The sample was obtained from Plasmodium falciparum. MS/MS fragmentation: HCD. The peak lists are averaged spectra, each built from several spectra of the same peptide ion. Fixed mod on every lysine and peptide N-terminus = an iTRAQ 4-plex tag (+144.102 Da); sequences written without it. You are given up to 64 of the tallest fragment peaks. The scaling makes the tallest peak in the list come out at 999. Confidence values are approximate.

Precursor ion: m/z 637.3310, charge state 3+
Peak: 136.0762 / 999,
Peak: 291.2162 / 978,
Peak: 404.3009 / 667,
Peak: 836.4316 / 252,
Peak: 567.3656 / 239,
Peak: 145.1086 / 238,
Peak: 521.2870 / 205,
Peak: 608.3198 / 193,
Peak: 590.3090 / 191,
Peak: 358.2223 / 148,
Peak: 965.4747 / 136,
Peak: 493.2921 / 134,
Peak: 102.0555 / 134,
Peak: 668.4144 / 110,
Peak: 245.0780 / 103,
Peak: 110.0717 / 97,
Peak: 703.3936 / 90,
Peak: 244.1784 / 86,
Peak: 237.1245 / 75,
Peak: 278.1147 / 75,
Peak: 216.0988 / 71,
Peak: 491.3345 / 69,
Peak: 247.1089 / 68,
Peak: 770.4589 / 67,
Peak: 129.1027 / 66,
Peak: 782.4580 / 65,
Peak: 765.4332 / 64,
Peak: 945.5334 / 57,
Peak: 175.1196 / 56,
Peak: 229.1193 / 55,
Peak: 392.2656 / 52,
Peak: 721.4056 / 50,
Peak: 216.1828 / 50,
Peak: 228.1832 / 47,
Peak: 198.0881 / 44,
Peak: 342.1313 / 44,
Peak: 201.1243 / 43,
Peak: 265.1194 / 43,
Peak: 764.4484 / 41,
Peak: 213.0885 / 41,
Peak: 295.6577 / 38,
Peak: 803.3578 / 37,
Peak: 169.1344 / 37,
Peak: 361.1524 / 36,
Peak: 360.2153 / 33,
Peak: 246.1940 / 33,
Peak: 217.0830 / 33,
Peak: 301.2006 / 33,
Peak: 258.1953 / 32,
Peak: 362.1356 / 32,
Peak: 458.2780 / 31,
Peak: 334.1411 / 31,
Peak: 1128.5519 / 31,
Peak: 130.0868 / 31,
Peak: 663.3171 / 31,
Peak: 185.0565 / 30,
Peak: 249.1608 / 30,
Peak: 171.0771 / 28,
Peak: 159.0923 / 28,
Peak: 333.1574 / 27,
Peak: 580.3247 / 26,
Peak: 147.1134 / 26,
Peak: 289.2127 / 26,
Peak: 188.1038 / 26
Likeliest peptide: VNYSLDEYNTYLK [secure, 99%]
Calculated mass: 1908.9713 Da | Share of listed intensity explained: 82% | Residues the ladder does not order: none
Marked peaks: 136.0762 immonium Y, 291.2162 y1+, 404.3009 y2+, 836.4316 b6+, 567.3656 y3+, 145.1086 tag ion, 521.2870 b3+, 608.3198 b4+, 590.3090 b4-H2O+, 358.2223 b2+, 965.4747 b7+, 493.2921 a3+, 102.0555 immonium E, 668.4144 y4+, 245.0780 internal DE, 703.3936 b5-H2O+, 244.1784 b1+, 237.1245 internal TY-CO, 278.1147 internal NY, 216.0988 internal NT, 247.1089 internal TY-H2O, 782.4580 y5+, 765.4332 y5-NH3+, 229.1193 internal LD, 721.4056 b5+, 216.1828 a1+, 198.0881 internal NT-H2O, 201.1243 internal SL, 265.1194 internal TY, 764.4484 y5-H2O+, 217.0830 internal DE-CO, 580.3247 a4+, 188.1038 internal NT-CO